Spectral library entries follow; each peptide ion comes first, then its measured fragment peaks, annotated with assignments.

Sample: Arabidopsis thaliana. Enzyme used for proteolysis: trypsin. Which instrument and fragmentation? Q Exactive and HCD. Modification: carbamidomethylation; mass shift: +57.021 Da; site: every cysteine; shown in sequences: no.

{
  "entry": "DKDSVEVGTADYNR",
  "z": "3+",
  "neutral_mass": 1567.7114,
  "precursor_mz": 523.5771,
  "peaks": [[159.076,127,"internal GT"],[159.113,44],[173.092,61,"internal TA"],[175.119,119,"y1"],[184.108,50],[187.071,47,"internal AD"],[201.123,71,"internal VE-CO"],[209.092,55],[212.103,74],[226.119,128,"b2-H2O"],[226.242,75],[226.257,38],[229.118,69,"internal VE"],[244.129,102,"b2"],[259.134,88],[284.124,93],[289.162,116,"y2"],[319.648,65,"y5(2+)"],[332.656,41],[337.653,100,"b6(2+)"],[359.156,159,"b3"],[361.166,78,"y6-H2O(2+)"],[370.172,85,"y6(2+)"],[387.187,46,"b7(2+)"],[389.677,527,"y7-H2O(2+)"],[415.699,48,"b8(2+)"],[431.176,115,"internal DSVE"],[439.211,248,"y8-H2O(2+)"],[446.188,78,"b4"],[448.217,50,"y8(2+)"],[452.225,550,"y3"],[457.217,48,"b9-H2O(2+)"],[458.224,53],[470.187,50],[478.737,100],[479.234,118],[491.619,441],[494.727,59],[503.733,52,"y9-H2O(2+)"],[511.571,140],[517.263,52,"a5"],[517.574,999,"parent-H2O(3+)"],[527.246,93,"b5-H2O"],[545.256,251,"b5"],[567.252,917,"y4"],[587.268,48],[614.764,80],[638.288,769,"y5"],[646.303,71,"a6"],[656.287,188,"b6-H2O"],[664.305,84],[674.299,866,"b6"],[731.322,62],[739.336,351,"y6"],[755.355,49,"b7-H2O"],[773.369,208,"b7"],[778.348,620,"y7-H2O"],[796.358,771,"y7"],[830.389,135,"b8"],[877.416,253,"y8-H2O"],[895.424,110,"y8"],[913.426,88,"b9-H2O"],[931.435,48,"b9"],[1006.461,92,"y9-H2O"]]
}
Confidence in the match: 0.99

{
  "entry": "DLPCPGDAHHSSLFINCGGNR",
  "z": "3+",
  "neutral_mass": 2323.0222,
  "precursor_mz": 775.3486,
  "peaks": [[167.082,23],[175.119,58,"y1"],[201.124,565,"a2"],[226.248,485],[229.118,117,"b2"],[230.096,195,"internal PC-CO"],[258.091,507,"internal PC"],[258.108,38],[403.205,31,"y4"],[436.678,27],[478.205,50,"internal PGDAH"],[527.194,63,"internal PCPGD"],[563.237,40,"y5"],[571.248,30],[580.255,29],[615.265,39,"internal PGDAHH"],[653.786,43],[656.294,21],[661.629,25],[677.279,135,"y6"],[681.324,61,"y12(2+)"],[681.827,74,"y12(2+) iso1"],[693.309,61],[699.311,994,"y19(3+)"],[699.532,30],[699.724,30],[708.336,27],[715.025,23],[735.289,29],[736.354,38],[737.019,28],[737.339,27],[737.676,48],[740.345,28],[742.352,54],[743.678,31],[749.845,99,"y13(2+)"],[750.357,37],[751.841,51],[753.710,27],[757.364,29],[767.849,29,"b14(2+)"],[769.347,57,"parent-H2O(3+)"],[785.369,70,"y14(2+)"],[785.873,97,"y14(2+) iso1"],[790.362,57,"y7"],[839.382,48],[842.894,52,"y15(2+)"],[847.419,26],[871.400,51,"y16(2+)"],[910.917,56,"y17-H2O(2+)"],[911.411,110,"y17-NH3(2+)"],[919.922,999,"y17(2+)"],[937.428,94,"y8"],[991.429,63,"y18-NH3(2+)"],[999.938,146,"y18(2+)"],[1039.458,32,"y19-H2O(2+)"],[1048.463,467,"y19(2+)"],[1050.509,40,"y9"],[1137.549,81,"y10"],[1224.578,124,"y11"],[1361.644,57,"y12"],[1428.381,25],[1687.036,22]]
}
Confidence in the match: 0.99

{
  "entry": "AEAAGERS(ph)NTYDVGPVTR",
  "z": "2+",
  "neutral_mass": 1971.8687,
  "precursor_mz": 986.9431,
  "peaks": [[152.057,65],[175.119,45,"y1"],[204.087,20],[226.240,64],[226.256,58],[272.124,11,"b3"],[276.166,11,"y2"],[306.049,12],[312.049,11],[472.288,15,"y4"],[512.284,11,"y5-NH3"],[529.309,74,"y5"],[628.377,231,"y6"],[673.840,10,"y12-H3PO4(2+)"],[685.328,19,"b7"],[722.836,15,"y12(2+)"],[743.407,25,"y7"],[754.351,21,"b8-H3PO4"],[815.866,15,"y14(2+)"],[816.371,20,"y14(2+) iso1"],[825.450,11],[837.910,32,"y16-H3PO4(2+)"],[839.910,28],[852.325,15,"b8"],[871.428,15],[878.401,11],[881.402,11],[886.902,51,"y16(2+)"],[888.898,36],[906.470,10,"y8"],[907.457,15],[916.433,45],[923.424,20],[926.413,12],[928.951,55],[929.445,82],[930.651,11],[937.953,999,"parent-H3PO4(2+)"],[946.958,150],[951.444,12],[954.710,12],[964.932,18],[965.937,21],[968.937,12],[969.437,34,"b10-H3PO4"],[977.936,120,"parent-H2O(2+)"],[1007.516,15,"y9"],[1121.559,22,"y10"],[1190.590,11,"y11-H3PO4"],[1247.530,61,"b12-H3PO4"],[1265.539,11],[1345.507,103,"b12"],[1444.576,25,"b13"],[1445.579,27,"b13 iso1"]]
}
Confidence in the match: 0.99

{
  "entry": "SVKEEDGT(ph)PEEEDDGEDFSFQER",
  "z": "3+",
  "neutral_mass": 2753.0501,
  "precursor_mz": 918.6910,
  "peaks": [[226.242,205],[226.258,103],[227.103,149,"internal PE"],[235.108,69,"internal FS"],[302.098,87,"internal EDG"],[304.161,222,"y2"],[356.109,67],[356.144,156,"internal PEE"],[417.125,68,"internal EDDG"],[432.220,320,"y3"],[444.245,114,"b4"],[449.220,91],[485.189,76,"internal PEEE"],[527.737,120,"b10-H3PO4(2+)"],[559.235,68],[573.288,196,"b5"],[579.288,492,"y4"],[592.259,138,"b11-H3PO4(2+)"],[600.215,100,"internal PEEED"],[641.249,70,"b11(2+)"],[642.274,217],[656.778,98,"b12-H3PO4(2+)"],[666.320,999,"y5"],[688.314,218,"b6"],[714.294,85,"b13-H3PO4(2+)"],[715.234,104],[737.293,74,"y12(2+)"],[763.291,67],[771.804,90,"b14-H3PO4(2+)"],[801.812,70,"y13(2+)"],[810.362,99],[813.388,714,"y6"],[828.373,773,"b8-H3PO4"],[855.834,68],[856.335,86],[864.842,162,"b16-H3PO4(2+)"],[880.029,164],[886.031,256,"parent-H3PO4(3+)"],[901.306,66],[905.855,172,"y15-H2O(2+)"],[910.408,81,"y7-H2O"],[912.702,129],[913.350,210],[913.833,71,"b16(2+)"],[914.860,429,"y15(2+)"],[922.348,81,"b17-H3PO4(2+)"],[926.345,79,"b8"],[928.416,989,"y7"],[971.339,126,"b17(2+)"],[996.388,113],[1016.328,83],[1054.465,143,"b10-H3PO4"],[1057.457,206,"y8"],[1096.469,66,"y9-H2O"],[1114.481,606,"y9"],[1152.447,137,"b10"],[1183.513,108,"b11-H3PO4"],[1229.507,332,"y10"],[1281.488,128,"b11"],[1344.534,440,"y11"],[1410.544,85],[1455.580,76],[1473.577,267,"y12"],[1602.623,138,"y13"]]
}
Confidence in the match: 0.99

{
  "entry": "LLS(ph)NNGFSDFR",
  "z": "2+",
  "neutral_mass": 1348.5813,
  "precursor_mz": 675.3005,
  "peaks": [[175.119,156,"y1"],[184.072,33],[199.181,373,"a2"],[226.235,42],[226.248,235],[227.176,189,"b2"],[248.160,25],[281.089,32,"internal LS(ph)"],[288.203,24],[296.197,45,"b3-H3PO4"],[298.115,52],[308.092,31],[322.187,647,"y2"],[359.240,47],[363.187,25],[394.174,44,"b3"],[410.241,68,"b4-H3PO4"],[437.215,64,"y3"],[461.723,24],[462.783,24],[488.284,54],[504.713,72],[513.225,133,"y9-H3PO4(2+)"],[518.706,23],[524.245,200,"y4"],[524.283,33,"b5-H3PO4"],[561.254,48],[564.281,48],[569.766,198,"y10-H3PO4(2+)"],[583.766,46],[595.284,25],[601.367,29],[602.367,47],[603.798,33],[609.284,113],[617.304,44],[617.796,302],[626.243,41],[626.309,999,"parent-H3PO4(2+)"],[666.788,68,"parent-NH3(2+)"],[667.415,26],[671.315,122,"y5"],[703.847,26],[704.262,27],[728.334,356,"y6"],[765.431,24],[766.435,28],[825.352,39,"y7-NH3"],[842.379,190,"y7"],[894.499,50],[930.433,83,"b9-H3PO4"],[939.391,33,"y8-NH3"],[956.423,103,"y8"],[1008.422,53],[1025.443,287,"y9-H3PO4"],[1028.411,24,"b9"],[1035.930,23],[1036.410,34],[1053.438,159],[1123.418,228,"y9"],[1138.525,48,"y10-H3PO4"],[1139.533,51,"y10-H3PO4 iso1"],[1145.096,25],[1149.502,38]]
}
Confidence in the match: 0.99